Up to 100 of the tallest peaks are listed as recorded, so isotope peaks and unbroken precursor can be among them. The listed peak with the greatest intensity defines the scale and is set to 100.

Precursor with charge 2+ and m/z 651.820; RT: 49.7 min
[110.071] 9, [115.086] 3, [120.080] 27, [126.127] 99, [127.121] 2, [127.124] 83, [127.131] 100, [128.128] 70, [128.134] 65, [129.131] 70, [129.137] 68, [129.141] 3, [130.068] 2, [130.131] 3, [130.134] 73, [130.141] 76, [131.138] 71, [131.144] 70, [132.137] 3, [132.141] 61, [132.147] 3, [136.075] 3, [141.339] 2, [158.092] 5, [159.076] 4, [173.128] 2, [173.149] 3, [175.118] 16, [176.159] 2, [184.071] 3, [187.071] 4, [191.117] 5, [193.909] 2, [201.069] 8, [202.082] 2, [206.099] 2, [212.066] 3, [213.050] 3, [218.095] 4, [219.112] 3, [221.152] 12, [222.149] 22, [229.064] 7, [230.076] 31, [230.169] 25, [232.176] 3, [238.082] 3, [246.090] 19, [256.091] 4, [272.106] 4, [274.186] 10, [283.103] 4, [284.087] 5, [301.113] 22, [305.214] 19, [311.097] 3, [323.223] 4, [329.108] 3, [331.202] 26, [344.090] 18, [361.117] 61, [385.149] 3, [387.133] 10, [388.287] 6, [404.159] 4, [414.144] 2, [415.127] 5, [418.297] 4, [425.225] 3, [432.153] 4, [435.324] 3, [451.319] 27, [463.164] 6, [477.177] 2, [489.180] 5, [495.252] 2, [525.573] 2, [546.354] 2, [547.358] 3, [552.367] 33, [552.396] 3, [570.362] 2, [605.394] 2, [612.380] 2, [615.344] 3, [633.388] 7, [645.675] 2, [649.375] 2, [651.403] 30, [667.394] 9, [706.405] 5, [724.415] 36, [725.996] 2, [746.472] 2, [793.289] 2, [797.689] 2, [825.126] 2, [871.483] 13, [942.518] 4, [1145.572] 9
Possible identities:
- MNDAFGDTK[TMTpro] (99%)
PTMs: a TMTpro tag on K9
Chemical formula: C49[13C]7H88N12[15N]2O19S
Bond coverage: 7 of 8
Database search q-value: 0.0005
Protein's organism: Mus musculus
Assignments: 451.319 [y1], 552.367 [y2], 667.394 [y3], 724.415 [y4], 871.483 [y5], 942.518 [y6], 246.090 [b2], 361.117 [b3], 432.153 [b4], 706.405 [y4-H2O], 229.064 [b2-NH3], 344.090 [b3-NH3], 414.144 [b4-H2O], 415.127 [b4-NH3], 218.095 [a2], 404.159 [a4], 159.076 [int. DA-CO], 187.071 [int. DA], 191.117 [int. AF-CO], 202.082 [int. ND-CO], 219.112 [int. AF], 230.076 [int. ND], 301.113 [int. NDA], 120.080 [immonium F], 305.214 [whole tag], 126.127 [tag reporter], 127.121 [tag reporter], 127.124 [tag reporter], 127.131 [tag reporter], 128.128 [tag reporter], 128.134 [tag reporter], 129.131 [tag reporter], 129.137 [tag reporter], 129.141 [tag reporter], 130.131 [tag reporter], 130.134 [tag reporter], 130.141 [tag reporter], 131.138 [tag reporter], 131.144 [tag reporter], 132.137 [tag reporter], 132.141 [tag reporter], 132.147 [tag reporter]

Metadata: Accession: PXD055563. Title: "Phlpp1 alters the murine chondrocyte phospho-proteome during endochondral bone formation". Biological source: Mus musculus. Sample details: material: chondrocytes; extract: total protein (unenriched); fraction: 11. Proteins were cut into peptides with trypsin. The instrument was Orbitrap Fusion Lumos.